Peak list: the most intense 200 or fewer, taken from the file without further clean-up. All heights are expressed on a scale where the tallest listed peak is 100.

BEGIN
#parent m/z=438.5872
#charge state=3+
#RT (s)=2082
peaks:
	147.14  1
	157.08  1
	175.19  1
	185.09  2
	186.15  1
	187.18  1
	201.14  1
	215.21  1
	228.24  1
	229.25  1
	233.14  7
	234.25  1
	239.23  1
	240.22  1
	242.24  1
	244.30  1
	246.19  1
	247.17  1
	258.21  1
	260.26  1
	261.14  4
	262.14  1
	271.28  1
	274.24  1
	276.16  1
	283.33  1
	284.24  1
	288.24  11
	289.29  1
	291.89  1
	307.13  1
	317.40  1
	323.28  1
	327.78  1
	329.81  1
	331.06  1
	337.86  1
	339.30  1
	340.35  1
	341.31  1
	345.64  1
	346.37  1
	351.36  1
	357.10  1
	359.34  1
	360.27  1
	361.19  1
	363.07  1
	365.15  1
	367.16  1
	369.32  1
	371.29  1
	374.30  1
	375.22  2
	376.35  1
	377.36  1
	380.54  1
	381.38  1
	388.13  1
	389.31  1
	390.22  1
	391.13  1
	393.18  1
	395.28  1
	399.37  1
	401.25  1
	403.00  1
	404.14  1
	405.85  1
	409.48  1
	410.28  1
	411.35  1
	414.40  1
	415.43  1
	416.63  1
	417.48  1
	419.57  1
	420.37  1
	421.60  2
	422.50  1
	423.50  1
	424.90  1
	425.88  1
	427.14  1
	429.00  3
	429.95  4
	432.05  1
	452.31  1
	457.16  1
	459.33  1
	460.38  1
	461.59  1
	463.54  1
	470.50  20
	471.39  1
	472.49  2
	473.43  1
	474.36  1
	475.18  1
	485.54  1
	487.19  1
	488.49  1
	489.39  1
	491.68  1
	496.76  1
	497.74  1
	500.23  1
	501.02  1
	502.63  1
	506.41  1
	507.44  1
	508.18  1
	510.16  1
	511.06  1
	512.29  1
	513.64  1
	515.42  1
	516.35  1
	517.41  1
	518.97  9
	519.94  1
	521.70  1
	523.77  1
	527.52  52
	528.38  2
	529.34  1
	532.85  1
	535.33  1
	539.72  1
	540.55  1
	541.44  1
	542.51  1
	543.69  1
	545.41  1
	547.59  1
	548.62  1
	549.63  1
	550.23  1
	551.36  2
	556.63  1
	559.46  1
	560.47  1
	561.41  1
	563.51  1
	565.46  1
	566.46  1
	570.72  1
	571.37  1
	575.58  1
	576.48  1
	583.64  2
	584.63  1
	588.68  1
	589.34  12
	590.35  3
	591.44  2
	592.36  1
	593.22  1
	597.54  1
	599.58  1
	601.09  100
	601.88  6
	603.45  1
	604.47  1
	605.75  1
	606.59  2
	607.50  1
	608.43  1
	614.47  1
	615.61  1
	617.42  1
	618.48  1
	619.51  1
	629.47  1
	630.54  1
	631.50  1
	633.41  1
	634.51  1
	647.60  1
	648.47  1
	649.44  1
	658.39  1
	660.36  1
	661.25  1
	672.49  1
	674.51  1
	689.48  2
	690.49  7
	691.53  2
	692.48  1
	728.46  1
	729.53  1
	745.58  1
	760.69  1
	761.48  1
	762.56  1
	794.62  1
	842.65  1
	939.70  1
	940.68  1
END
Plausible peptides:
#1 IFNPPKELVEK (0.99)
Elemental formula: C62H100N14O17; Error: +0.5 ppm; Intensity explained: 54%; Bonds covered: 3 of 10; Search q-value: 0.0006; Order not shown by the fragments: N3-P4, P5-K11
Marked peaks: 233.14 (a2) | 261.14 (b2) | 421.60 (y7^2) | 470.50 (y8^2 or b8^2) | 527.52 (y9^2) | 551.36 (b5-H2O) | 601.09 (y10^2)

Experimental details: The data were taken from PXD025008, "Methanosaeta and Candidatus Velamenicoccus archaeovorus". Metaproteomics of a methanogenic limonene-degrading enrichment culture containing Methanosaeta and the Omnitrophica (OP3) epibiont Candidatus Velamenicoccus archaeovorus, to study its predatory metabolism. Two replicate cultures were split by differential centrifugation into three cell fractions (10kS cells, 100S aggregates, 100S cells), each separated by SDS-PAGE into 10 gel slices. Conditions of this sample: run type: fraction series; organism: Methanosaeta and Candidatus Velamenicoccus archaeovorus (enrichment culture); material: cells; medium: methanogenic medium with limonene as carbon source; fraction: gel slice 10. Protease for the digest: trypsin. Tandem mass spectra were obtained on LTQ Orbitrap Velos by means of CID fragmentation. Expect fragment mass errors of up to 0.5 m/z.